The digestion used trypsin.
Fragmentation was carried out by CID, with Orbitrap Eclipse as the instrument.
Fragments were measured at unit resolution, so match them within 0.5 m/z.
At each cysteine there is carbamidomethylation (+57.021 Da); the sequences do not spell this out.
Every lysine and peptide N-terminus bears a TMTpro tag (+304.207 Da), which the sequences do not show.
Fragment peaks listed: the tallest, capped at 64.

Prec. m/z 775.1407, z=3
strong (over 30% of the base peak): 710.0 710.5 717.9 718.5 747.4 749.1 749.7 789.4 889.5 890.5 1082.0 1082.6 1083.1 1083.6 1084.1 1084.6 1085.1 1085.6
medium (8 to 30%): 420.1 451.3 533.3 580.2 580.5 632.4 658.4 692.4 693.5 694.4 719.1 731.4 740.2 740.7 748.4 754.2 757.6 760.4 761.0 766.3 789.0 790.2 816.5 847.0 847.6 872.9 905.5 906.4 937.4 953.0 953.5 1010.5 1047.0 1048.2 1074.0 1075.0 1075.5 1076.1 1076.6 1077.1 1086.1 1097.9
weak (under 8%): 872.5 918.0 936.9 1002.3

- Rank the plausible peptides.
  DLVDGTPKPVLEK
Match probability: 0.99

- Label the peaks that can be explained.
  451.3 is y1, 693.5 is y3, 889.5 is y5, 710.0 is y7++, 761.0 is y8++, 789.4 is y9++, 847.0 is y10++, 533.3 is b2, 632.4 is b3, 747.4 is b4, 905.5 is b6, 1002.3 is b7, 717.9 is b8++, 936.9 is b12++, 757.6 is b9-H2O++, 694.4 is y3 13C, 748.4 is b4 13C, 890.5 is y5 13C

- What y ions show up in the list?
  y1, y3, y5, y7, y8, y9 and y10.

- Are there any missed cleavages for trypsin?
  None present.

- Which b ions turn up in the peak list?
  b2, b3, b4, b6, b7, b8 and b12.